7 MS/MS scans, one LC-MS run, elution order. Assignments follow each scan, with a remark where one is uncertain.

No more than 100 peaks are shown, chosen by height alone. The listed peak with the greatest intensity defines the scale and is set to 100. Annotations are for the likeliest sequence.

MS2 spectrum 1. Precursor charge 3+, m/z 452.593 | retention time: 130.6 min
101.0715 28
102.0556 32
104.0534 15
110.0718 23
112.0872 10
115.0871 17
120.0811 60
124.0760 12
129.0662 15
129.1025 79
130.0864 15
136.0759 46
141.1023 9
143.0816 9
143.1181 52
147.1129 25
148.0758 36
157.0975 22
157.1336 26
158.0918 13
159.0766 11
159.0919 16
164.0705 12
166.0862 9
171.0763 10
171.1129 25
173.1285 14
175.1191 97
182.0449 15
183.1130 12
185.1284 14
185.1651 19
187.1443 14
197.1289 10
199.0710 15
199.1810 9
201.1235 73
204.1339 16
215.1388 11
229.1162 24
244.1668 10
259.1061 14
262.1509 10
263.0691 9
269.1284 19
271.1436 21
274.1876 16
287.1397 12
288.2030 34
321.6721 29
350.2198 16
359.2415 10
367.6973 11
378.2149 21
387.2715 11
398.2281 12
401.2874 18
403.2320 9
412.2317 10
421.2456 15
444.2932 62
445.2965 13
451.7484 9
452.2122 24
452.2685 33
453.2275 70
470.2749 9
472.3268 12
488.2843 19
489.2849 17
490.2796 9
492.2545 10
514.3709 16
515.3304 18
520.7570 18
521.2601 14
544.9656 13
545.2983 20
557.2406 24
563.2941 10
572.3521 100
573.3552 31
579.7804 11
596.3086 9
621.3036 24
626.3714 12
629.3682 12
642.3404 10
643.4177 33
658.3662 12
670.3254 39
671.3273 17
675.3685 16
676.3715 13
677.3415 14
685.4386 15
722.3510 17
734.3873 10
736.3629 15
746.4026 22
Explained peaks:
y1: 175.1191
y2: 274.1876
y3: 387.2715
y4: 444.2932
y5: 515.3304
y6: 572.3521
y7: 685.4386
b2: 143.0816
b6: 670.3254
y1-NH3: 158.0918
a2: 115.0871
a6: 642.3404
imm. H: 110.0718
imm. R-NH3: 112.0872
imm. Y: 136.0759
y4 isotope: 445.2965
y6 isotope: 573.3552
b6 isotope: 671.3273
Putative peptide: AANHYLLGAGLVR isolated at M+1
Confidence: 0.99
Matched intensity: 26% | Backbone bonds with an ion: 8 of 12 | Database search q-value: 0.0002 | Order not shown by the fragments: N3-L6

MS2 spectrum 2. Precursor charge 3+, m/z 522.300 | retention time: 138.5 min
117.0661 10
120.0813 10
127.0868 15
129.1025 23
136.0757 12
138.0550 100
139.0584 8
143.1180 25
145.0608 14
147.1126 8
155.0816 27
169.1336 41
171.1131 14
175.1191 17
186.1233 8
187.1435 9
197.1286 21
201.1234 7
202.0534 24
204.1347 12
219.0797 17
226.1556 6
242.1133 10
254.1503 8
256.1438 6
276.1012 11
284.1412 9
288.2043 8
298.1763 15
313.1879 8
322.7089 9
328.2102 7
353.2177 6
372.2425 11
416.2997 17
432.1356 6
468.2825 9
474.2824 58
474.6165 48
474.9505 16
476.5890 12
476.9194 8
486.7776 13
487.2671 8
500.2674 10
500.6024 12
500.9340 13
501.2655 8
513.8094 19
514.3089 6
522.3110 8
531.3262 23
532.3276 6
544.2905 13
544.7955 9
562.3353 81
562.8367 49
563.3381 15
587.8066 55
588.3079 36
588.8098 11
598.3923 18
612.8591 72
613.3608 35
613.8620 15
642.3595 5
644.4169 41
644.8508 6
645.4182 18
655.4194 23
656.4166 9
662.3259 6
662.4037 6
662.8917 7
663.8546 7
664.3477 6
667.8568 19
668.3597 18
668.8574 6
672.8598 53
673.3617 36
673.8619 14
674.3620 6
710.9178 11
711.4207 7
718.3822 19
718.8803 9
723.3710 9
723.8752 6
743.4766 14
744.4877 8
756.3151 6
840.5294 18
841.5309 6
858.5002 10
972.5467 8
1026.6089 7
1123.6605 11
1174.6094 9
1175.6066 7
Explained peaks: none made
Putative peptide: no reliable match

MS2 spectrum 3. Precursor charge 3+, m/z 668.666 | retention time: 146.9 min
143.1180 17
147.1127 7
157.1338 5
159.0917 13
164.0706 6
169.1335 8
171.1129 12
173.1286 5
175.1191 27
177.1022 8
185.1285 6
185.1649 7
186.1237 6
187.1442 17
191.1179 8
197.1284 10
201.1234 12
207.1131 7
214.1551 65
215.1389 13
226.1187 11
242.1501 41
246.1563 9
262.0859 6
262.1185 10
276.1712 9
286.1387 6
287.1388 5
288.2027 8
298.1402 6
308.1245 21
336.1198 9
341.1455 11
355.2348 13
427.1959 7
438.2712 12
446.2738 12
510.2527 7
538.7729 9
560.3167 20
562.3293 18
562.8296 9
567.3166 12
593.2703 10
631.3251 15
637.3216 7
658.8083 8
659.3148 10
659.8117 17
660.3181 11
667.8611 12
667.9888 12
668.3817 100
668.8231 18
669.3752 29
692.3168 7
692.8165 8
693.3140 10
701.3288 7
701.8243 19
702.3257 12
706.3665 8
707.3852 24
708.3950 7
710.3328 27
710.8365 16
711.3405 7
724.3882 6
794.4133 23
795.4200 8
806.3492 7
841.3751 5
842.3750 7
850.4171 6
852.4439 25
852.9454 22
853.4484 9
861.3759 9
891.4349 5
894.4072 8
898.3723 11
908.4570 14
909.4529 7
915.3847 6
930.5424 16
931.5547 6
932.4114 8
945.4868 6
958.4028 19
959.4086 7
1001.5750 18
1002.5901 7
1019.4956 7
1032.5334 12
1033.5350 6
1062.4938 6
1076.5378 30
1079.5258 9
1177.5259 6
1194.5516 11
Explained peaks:
y1: 175.1191
y2: 246.1563
y4: 446.2738
y5: 560.3167
y6: 707.3852
y7: 794.4133
y8: 908.4570
y10: 1079.5258
y11: 1194.5516
y13++: 710.3328
b2: 242.1501
b3: 355.2348
y8-NH3: 891.4349
y10-NH3: 1062.4938
y11-NH3: 1177.5259
y13-H2O++: 701.3288
y13-NH3++: 701.8243
b4-H2O: 438.2712
b5-H2O: 567.3166
a2: 214.1551
internal-PQD: 341.1455
y13-NH3++ isotope: 702.3257
y6 isotope: 708.3950
y13++ isotope: 710.8365
y13++ 2nd isotope: 711.3405
y7 isotope: 795.4200
y8 isotope: 909.4529
Putative peptide: [+57.0215]-ALLTEPQDGNNSFNSLAR
Confidence: 0.65

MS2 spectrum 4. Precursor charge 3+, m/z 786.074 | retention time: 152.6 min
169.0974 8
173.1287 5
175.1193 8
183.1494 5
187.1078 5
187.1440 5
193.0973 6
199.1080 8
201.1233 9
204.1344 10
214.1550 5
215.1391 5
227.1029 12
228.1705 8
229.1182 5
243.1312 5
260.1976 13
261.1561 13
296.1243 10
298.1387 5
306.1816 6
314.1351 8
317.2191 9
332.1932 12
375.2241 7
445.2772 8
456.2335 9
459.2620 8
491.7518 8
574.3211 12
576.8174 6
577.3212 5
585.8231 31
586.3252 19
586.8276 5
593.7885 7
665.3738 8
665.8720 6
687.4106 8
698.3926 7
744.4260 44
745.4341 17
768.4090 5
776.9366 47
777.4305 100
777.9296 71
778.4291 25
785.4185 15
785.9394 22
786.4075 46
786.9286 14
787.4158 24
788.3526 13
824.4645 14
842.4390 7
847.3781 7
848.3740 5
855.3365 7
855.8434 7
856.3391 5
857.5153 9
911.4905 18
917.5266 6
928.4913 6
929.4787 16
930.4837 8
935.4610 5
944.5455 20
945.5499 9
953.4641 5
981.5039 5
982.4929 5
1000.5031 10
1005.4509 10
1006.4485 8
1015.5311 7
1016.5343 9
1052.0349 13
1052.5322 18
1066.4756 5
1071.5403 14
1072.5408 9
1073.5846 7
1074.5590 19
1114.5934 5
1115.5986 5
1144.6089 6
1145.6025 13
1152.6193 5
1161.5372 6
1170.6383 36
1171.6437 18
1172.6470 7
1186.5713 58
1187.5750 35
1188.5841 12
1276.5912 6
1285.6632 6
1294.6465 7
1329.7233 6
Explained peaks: none made
Putative peptide: no confident match

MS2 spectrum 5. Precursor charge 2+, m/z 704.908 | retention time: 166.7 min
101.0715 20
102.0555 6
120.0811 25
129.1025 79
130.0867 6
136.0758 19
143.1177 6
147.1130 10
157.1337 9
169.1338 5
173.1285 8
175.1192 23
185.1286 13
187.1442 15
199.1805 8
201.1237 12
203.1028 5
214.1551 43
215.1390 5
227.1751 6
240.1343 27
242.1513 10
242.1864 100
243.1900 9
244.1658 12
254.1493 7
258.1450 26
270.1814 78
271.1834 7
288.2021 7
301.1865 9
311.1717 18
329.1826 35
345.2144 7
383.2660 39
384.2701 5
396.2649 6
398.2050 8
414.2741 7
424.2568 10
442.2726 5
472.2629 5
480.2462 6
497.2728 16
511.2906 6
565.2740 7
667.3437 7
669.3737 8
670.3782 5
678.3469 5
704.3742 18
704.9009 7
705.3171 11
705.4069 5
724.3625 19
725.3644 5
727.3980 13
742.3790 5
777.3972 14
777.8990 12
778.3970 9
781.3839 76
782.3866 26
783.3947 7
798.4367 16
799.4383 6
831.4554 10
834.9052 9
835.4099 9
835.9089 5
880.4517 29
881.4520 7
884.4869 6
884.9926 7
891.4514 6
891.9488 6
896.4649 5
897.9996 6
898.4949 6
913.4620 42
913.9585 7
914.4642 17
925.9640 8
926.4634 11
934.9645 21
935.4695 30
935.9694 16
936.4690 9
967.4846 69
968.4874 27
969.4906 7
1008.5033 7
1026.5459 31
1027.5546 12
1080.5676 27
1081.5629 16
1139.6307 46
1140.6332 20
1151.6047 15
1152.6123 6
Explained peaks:
y1: 147.1130
y2: 244.1658
y3: 345.2144
y7: 727.3980
y8: 798.4367
y9: 913.4620
y10: 1026.5459
y11: 1139.6307
b2: 270.1814
b3: 383.2660
y1-NH3: 130.0867
a1: 129.1025
a2: 242.1864
p++: 704.9009
a2 isotope: 243.1900
b2 isotope: 271.1834
b3 isotope: 384.2701
p++ isotope: 705.4069
y8 isotope: 799.4383
y9 isotope: 914.4642
y10 isotope: 1027.5546
y11 isotope: 1140.6332
Putative peptide: [+57.0215]-VLLIDAGPDLTPK
Confidence: 0.65

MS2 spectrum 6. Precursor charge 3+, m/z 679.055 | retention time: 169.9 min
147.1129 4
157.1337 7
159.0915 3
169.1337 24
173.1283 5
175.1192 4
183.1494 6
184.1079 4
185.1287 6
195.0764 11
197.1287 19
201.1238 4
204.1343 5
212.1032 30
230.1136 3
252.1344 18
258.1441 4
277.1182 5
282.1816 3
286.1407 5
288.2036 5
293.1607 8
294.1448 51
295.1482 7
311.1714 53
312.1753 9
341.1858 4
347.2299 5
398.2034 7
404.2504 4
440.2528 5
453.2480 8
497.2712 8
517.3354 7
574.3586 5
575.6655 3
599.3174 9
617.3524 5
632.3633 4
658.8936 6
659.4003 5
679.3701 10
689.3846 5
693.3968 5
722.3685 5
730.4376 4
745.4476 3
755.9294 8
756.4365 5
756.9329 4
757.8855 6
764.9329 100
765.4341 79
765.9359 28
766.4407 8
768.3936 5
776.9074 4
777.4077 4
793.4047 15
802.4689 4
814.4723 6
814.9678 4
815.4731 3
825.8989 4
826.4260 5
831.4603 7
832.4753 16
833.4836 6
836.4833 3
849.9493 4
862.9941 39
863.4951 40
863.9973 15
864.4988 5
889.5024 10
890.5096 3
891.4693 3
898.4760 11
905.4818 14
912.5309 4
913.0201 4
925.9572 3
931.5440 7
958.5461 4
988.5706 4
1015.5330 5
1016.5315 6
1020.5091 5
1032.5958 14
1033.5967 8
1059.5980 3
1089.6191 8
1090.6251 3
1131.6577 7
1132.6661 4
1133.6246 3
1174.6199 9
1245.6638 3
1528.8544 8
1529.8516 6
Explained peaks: none made
Putative peptide: no peptide assigned

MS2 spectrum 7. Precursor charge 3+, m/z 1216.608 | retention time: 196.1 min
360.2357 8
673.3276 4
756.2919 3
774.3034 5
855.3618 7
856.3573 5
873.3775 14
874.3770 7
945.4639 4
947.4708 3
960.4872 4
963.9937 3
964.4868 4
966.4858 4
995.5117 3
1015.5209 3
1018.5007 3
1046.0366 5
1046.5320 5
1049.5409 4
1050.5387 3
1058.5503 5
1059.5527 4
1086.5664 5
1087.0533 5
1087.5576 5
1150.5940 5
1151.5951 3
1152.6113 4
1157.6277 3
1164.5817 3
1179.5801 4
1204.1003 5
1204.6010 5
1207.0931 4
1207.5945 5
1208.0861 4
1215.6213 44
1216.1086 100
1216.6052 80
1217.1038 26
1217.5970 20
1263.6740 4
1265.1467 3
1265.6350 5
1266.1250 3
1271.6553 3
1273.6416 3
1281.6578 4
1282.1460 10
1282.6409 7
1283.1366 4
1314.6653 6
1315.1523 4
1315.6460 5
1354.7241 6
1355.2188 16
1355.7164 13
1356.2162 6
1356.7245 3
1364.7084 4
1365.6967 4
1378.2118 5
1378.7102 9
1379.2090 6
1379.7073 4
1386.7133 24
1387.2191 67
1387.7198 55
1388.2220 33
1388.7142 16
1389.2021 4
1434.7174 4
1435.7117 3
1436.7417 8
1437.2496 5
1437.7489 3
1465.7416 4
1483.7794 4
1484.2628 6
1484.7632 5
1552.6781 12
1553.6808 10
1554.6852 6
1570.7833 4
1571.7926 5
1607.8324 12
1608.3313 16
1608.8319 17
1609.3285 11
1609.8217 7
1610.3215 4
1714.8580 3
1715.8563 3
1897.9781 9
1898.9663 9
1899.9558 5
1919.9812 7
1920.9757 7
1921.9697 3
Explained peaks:
y3: 360.2357
y10: 1049.5409
y11: 1150.5940
y12: 1263.6740
y13: 1364.7084
y22++: 1204.1003
y24++: 1282.1460
y26++: 1387.2191
y27++: 1436.7417
b7: 774.3034
b8: 873.3775
y24-NH3++: 1273.6416
y26-H2O++: 1378.2118
y29-H2O++: 1571.7926
b7-H2O: 756.2919
b8-H2O: 855.3618
b8 isotope: 874.3770
y10 isotope: 1050.5387
y11 isotope: 1151.5951
y22++ isotope: 1204.6010
y24++ isotope: 1282.6409
y24++ 2nd isotope: 1283.1366
y26-H2O++ isotope: 1378.7102
y26-H2O++ 2nd isotope: 1379.2090
y26-H2O++ 3rd isotope: 1379.7073
y26++ isotope: 1387.7198
y26++ 2nd isotope: 1388.2220
y26++ 3rd isotope: 1388.7142
y27++ isotope: 1437.2496
y27++ 2nd isotope: 1437.7489
Putative peptide: ELEGGC[+57.0215]QVPIGVNSQIN[+0.9840]NEELTLTGM[+15.9949]VASLDGKR isolated at M+2
Confidence: 0.55
Runners-up: ELEGGC[+57.0215]QVPIGVNSQINN[+0.9840]EELTLTGM[+15.9949]VASLDGKR isolated at M+2 (prob. 0.25)

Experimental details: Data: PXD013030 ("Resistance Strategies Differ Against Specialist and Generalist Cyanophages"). Proteins were cut into peptides with trypsin. Instrument: Q Exactive (fragmentation by HCD).